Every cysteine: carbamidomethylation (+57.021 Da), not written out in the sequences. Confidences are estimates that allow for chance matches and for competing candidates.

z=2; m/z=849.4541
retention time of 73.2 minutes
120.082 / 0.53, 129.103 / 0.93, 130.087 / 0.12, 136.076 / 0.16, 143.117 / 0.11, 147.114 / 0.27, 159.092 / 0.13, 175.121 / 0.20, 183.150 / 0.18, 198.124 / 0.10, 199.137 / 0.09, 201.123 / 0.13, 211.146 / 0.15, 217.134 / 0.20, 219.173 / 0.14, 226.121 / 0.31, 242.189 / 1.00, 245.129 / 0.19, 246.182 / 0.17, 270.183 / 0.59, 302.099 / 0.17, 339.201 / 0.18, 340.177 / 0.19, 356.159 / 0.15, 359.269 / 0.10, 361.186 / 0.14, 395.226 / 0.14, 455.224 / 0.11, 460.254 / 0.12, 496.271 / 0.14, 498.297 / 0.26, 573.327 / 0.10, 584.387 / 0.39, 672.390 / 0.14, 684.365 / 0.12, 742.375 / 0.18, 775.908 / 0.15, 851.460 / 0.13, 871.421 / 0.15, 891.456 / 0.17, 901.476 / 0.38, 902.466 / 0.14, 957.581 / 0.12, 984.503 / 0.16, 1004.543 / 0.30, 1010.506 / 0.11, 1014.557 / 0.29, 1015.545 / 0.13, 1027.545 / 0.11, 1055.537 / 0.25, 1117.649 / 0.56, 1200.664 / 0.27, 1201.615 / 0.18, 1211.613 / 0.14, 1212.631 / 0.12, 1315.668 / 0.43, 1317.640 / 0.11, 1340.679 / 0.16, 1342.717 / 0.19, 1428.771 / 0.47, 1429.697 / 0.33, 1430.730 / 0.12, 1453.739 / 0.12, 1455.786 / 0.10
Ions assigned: 120.082 is immonium F; 129.103 is y1-H2O; 130.087 is y1-NH3; 147.114 is y1; 217.134 is a2; 245.129 is b2; 395.226 is y3; 742.375 is y6; 775.908 is y13²⁺; 871.421 is y7; 984.503 is y8; 1010.506 is b9-NH3; 1027.545 is b9; 1055.537 is y9; 1211.613 is y10; 1340.679 is y11; 1453.739 is y12
Hits:
1. FPLEK[Formyl]ALEAFETFK (0.90)
Monoisotopic mass: 1696.8712 Da; Precursor error: +13.2 ppm; Bonds covered: 11 of 13; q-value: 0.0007; Protein: Sorbitol dehydrogenase (SORD, Q00796); Residues: 326-339; Precursor neutral mass: 1696.894 Da; Order not shown by the fragments: F10-E11, T12-F13

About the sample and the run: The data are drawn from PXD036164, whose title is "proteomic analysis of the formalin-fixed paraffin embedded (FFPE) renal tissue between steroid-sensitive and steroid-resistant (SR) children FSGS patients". The origin of the sample is Homo sapiens. Pediatric focal segmental glomerulosclerosis patients were compared by steroid response to find proteins and pathways linked to steroid resistance. Formalin-fixed paraffin-embedded renal biopsies from steroid-sensitive and steroid-resistant patients were profiled by label-free LC-MS/MS proteomics. Experimental condition: material: kidney biopsy, formalin-fixed paraffin-embedded; clinical group: focal segmental glomerulosclerosis (children). enzyme=trypsin. MS instrument: Q Exactive HF | fragmentation: HCD.